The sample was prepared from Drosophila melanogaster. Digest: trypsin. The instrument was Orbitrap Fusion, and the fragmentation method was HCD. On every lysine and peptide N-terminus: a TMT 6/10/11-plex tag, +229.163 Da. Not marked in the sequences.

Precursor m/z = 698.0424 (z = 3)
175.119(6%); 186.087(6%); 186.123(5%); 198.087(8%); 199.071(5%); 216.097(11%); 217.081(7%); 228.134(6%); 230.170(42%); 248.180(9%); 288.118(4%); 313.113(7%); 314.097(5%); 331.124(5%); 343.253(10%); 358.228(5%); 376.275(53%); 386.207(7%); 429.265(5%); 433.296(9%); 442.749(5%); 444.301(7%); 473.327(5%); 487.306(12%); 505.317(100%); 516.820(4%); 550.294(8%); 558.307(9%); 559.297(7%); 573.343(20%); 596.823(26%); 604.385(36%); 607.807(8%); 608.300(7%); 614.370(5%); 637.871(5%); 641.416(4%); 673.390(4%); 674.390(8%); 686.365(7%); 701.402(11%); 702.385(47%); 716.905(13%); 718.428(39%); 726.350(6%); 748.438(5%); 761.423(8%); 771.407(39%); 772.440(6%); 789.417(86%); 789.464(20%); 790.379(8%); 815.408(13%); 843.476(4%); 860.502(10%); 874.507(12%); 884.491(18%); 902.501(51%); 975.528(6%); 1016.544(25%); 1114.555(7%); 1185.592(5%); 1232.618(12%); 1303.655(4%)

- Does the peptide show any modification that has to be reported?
  No, nothing to report.

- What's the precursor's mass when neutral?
  Evaluating 3 × (m/z − 1.00728) gives 2091.105 Da.

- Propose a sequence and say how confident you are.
  LTEESLNTDAANVEK
ID confidence: 0.99

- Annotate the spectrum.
  186.087 -> int(AN); 198.087 -> int(NT-H2O); 199.071 -> int(ES-H2O); 216.097 -> int(NT); 217.081 -> int(ES); 228.134 -> int(LN); 230.170 -> tag ion; 288.118 -> int(TDA); 313.113 -> int(NTD-H2O); 331.124 -> int(NTD); 343.253 -> b1; 376.275 -> y1; 444.301 -> b2; 487.306 -> y2-H2O; 505.317 -> y2; 573.343 -> b3; 604.385 -> y3; 674.390 -> a4; 701.402 -> y4-NH3; 702.385 -> b4; 718.428 -> y4; 761.423 -> a5; 771.407 -> b5-H2O; 772.440 -> y5-NH3; 789.417 -> b5; 789.464 -> y5; 843.476 -> y6-NH3; 860.502 -> y6; 874.507 -> a6; 884.491 -> b6-H2O; 902.501 -> b6; 975.528 -> y7; 1016.544 -> b7; 1232.618 -> b9; 1303.655 -> b10